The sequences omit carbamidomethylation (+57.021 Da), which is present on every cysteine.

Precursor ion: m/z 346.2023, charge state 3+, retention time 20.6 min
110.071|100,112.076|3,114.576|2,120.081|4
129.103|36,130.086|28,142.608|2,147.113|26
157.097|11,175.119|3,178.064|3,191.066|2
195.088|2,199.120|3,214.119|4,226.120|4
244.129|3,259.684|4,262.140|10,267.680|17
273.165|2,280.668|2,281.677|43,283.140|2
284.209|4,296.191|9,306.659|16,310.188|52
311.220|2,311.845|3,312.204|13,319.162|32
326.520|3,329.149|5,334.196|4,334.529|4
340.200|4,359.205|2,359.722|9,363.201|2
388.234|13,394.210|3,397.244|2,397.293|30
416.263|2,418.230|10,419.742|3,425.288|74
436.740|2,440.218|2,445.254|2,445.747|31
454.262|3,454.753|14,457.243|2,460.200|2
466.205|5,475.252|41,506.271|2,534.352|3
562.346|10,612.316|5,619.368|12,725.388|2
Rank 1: [Acetyl]-RLLHGVGDK (almost certain)
PTMs: acetylation on the N-terminus
Calculated mass: 1035.5825 Da
Protein match: Thyroglobulin (TG, P01266)
Residues: 170-178
Taxon: Homo sapiens
Residues the ladder does not order: none
Fragment annotation:
147.113 → y1
262.140 → y2
319.162 → y3
418.230 → y4
475.252 → y5
612.316 → y6
306.659 → y6++
363.201 → y7++
419.742 → y8++
199.120 → b1
312.204 → b2
425.288 → b3
562.346 → b4
281.677 → b4++
619.368 → b5
310.188 → b5++
359.722 → b6++
388.234 → b7++
445.747 → b8++
129.103 → y1-H2O
130.086 → y1-NH3
244.129 → y2-H2O
457.243 → y5-H2O
273.165 → b4-NH3++
436.740 → b8-H2O++
284.209 → a2
397.293 → a3
534.352 → a4
340.200 → p-H2O+++
157.097 → internal-GV
195.088 → internal-HG
214.119 → internal-GVG
110.071 → H immonium

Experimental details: The sample material stems from Homo sapiens. The digesting enzyme was trypsin. Peptide fragmentation: HCD.